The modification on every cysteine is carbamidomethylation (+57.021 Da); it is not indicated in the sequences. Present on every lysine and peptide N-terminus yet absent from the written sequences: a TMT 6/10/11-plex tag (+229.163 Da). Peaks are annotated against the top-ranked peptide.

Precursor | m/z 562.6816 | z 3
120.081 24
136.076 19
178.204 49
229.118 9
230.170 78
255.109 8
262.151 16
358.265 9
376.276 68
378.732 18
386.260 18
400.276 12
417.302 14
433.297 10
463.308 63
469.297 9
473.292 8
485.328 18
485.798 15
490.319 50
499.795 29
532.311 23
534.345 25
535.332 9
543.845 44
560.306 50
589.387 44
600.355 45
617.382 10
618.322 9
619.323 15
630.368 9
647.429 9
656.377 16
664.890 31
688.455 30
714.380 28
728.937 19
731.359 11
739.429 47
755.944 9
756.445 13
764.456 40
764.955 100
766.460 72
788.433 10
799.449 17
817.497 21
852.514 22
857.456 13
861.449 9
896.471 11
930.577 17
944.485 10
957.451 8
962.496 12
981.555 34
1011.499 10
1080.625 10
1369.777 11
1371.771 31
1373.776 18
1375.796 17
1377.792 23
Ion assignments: 230.170 is cleaved tag; 376.276 is y1; 490.319 is y2; 739.429 is b5-NH3; 600.355 is b4; 543.845 is y7²⁺; 589.387 is y3; 981.555 is b7-NH3; 688.455 is y4; 499.795 is b7²⁺; 852.514 is b6-NH3; 817.497 is y5; 386.260 is b2; 485.328 is b3; 378.732 is b5²⁺; 930.577 is y6; 1080.625 is b8-NH3; 535.332 is y7-NH3²⁺; 358.265 is a2; 473.292 is y2-NH3
Best hit: GVVDRLEVVNK (confident, 99%)
Mods: only the fixed ones
Chemical formula: C69[13C]8H134N18[15N]2O21
Calculated monoisotopic mass: 1685.0241 Da
Intensity explained: 40%
Bond coverage: 9 of 10
Protein match: Mitochondrial inner membrane m-AAA protease component AFG3L2 (Afg3l2, Q8JZQ2)
Position in protein: 182-192
Species: Mus musculus
Measured neutral mass: 1685.023 Da
Residues whose order the peaks leave open: G1-V2

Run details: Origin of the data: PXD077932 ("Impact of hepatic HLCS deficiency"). Organism(s): Mus musculus. The sample: run type: fraction series; material: liver; genotype: Hlcs floxed; time: 24 h fasted; tmt mix: eGFP-injected control and iCre-injected Hlcs liver knockout; fraction: 6. The proteins were cleaved with trypsin. Mass spectrometer: Orbitrap Fusion Lumos. Fragmentation method: HCD.